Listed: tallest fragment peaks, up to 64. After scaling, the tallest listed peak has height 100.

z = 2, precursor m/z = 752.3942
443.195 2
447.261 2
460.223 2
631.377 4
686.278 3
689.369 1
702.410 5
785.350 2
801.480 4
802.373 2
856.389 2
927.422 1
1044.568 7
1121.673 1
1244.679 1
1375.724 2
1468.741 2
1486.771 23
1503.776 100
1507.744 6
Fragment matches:
ion	m/z
b3-NH3	443.195
y5	447.261
b3	460.223
y7	631.377
b5-NH3	686.278
y8	702.410
b6-NH3	785.350
y9	801.480
b6	802.373
b7-NH3	856.389
b8-NH3	927.422
y11	1044.568
y12	1244.679
y13	1375.724
precursor	1503.776
Best match: QMK[Lactyl]NEVAALTAAGK, 90%
Modifications: lactylation on K3 | Chemical formula: C63H110N18O22S | Calculated mass: 1502.7763 Da | Explained intensity: 80% | Bond coverage: 7 of 13 | Measured neutral mass: 1502.774 Da | Order taken from the database: N4-E5, A8-L9, T10-K14

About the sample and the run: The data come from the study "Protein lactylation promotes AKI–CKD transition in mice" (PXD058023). Sample from Mus musculus. Recorded for this sample: material: kidney. Digestion enzyme: trypsin. The peptides were measured on timsTOF Pro. Multiply charged fragments may be listed at their singly charged m/z, since the data were charge-deconvoluted.